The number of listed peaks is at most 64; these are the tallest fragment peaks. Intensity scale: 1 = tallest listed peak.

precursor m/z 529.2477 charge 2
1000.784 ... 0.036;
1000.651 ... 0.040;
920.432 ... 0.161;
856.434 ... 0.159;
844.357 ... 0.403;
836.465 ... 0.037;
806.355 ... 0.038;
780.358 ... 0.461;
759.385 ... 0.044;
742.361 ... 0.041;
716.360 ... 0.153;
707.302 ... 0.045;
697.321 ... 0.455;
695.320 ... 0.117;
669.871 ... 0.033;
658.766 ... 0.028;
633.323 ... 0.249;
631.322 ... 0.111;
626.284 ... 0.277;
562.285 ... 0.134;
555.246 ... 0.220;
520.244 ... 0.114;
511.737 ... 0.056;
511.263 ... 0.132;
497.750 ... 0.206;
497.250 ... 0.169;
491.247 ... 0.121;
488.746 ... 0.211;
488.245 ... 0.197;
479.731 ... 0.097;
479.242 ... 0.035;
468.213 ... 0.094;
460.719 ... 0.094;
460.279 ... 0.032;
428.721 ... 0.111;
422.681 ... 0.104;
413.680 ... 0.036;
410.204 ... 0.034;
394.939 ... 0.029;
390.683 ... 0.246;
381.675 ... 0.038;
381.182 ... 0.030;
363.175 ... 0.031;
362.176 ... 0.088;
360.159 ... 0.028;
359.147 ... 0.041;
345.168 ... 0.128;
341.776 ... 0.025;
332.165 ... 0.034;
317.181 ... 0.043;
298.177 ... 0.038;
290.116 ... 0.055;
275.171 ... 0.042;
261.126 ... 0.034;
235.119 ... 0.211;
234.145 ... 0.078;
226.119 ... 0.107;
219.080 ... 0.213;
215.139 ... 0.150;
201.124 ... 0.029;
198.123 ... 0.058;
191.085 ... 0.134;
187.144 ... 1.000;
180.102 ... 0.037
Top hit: HPQWSM[+15.9949]GAK
ID confidence: very likely, 90%
Not ruled out: none found
PTMs: oxidation on M6 | Chemical formula: C46H68N14O13S | Calculated mass: 1056.4811 Da | Explained intensity: 21% | Bonds covered: 4 of 8 | Taxon: Chlorobaculum tepidum | Observed mass: 1056.481 Da | Residues the ladder does not order: W4-M6, G7-K9
Marked peaks: b(2) at 235.119, prec-64^2+i at 497.750, prec-64^2 at 497.250, y(8) at 920.432, y(8)-64 at 856.434, b(3)-18 at 345.168, y(6) at 695.320, prec-18^2 at 520.244, y(8)-64^2 at 428.721, y(6)-64 at 631.322, y(8)^2 at 460.719, y(3) at 275.171, y(7)-17 at 806.355, b(3) at 363.175, y(2)-17 at 201.124
Probably mixed in: TLM[+15.9949]AASSM[+15.9949]SK [z=2] - b(2) at 215.139, y(2) at 234.145, b(3) at 362.176, y(3) at 381.182, y(4) at 468.213, y(5) at 555.246, y(6) at 626.284, y(7) at 697.321, y(8) at 844.357

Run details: Material from Chlorobaculum tepidum TLS was analysed. Sample details: material: whole cell lysate; time: 40 hours post incubation. Digestion: trypsin. The technique used to fragment the peptides was HCD.